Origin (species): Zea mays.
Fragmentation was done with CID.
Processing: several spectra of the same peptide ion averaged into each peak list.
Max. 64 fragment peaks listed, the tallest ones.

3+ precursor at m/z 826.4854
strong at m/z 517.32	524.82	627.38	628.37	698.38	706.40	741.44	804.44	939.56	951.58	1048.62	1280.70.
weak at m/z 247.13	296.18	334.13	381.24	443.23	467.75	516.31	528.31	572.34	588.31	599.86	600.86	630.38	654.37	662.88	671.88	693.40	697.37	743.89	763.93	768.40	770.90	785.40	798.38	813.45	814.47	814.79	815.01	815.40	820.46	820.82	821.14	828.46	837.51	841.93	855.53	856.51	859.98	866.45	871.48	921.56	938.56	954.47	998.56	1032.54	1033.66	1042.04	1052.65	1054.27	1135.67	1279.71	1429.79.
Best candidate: PGIIFVPLTLFGSSPPIPTPVLSK, 90%
PTMs: none | Elemental formula: C121H193N25O30 | Calculated monoisotopic mass: 2476.4345 Da | Matched intensity: 52% | Backbone bonds with an ion: 10 of 23
Fragment annotation: y7 741.44 | y9 951.58 | y10 1048.62 | y10^2+ 524.82 | y11 1135.67 | y13 1279.71 | b4 381.24 | b5 528.31 | b6 627.38 | b8 837.51 | b9 938.56 | b14 1429.79 | precursor-H2O^3+ 820.46 | int(PLTLF) 572.34 | b6 13C 628.37